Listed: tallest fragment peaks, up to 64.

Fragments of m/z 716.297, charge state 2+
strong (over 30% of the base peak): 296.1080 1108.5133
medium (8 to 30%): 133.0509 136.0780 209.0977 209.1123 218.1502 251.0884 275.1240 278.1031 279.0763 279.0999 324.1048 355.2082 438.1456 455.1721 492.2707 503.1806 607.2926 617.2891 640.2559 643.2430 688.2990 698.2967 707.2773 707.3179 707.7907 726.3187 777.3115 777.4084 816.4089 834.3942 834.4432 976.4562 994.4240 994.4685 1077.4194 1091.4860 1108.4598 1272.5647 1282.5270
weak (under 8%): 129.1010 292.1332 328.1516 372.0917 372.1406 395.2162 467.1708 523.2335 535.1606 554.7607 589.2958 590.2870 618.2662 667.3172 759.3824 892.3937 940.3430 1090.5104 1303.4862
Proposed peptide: C(cam)YNC(cam)GGLDHHAK 99%
Mods: carbamidomethylation on C1 and carbamidomethylation on C4
Formula: C58H86N20O19S2
Calculated mass: 1430.5820 Da
Share of listed intensity explained: 55%
Backbone bonds with an ion: 9 of 11
Observed mass: 1430.579 Da
Annotation: 136.0780 (imm Y); 218.1502 (y2); 296.1080 (a2); 324.1048 (b2); 355.2082 (y3); 438.1456 (b3); 492.2707 (y4); 554.7607 (y10^2+); 589.2958 (y5-18); 607.2926 (y5); 643.2430 (b11^2+); 707.7907 (precursor-17^2+); 759.3824 (y7-18); 777.4084 (y7); 816.4089 (y8-18); 834.4432 (y8); 940.3430 (b8); 976.4562 (y9-18); 994.4685 (y9); 1090.5104 (y10-18); 1091.4860 (y10-17); 1108.5133 (y10)

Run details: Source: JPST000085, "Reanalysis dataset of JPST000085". Material from Homo sapiens was analysed. Conditions of this sample: strain: 585A1 induced pluripotent stem cell line; material: cells. The digestion used trypsin. Acquired on TripleTOF 5600.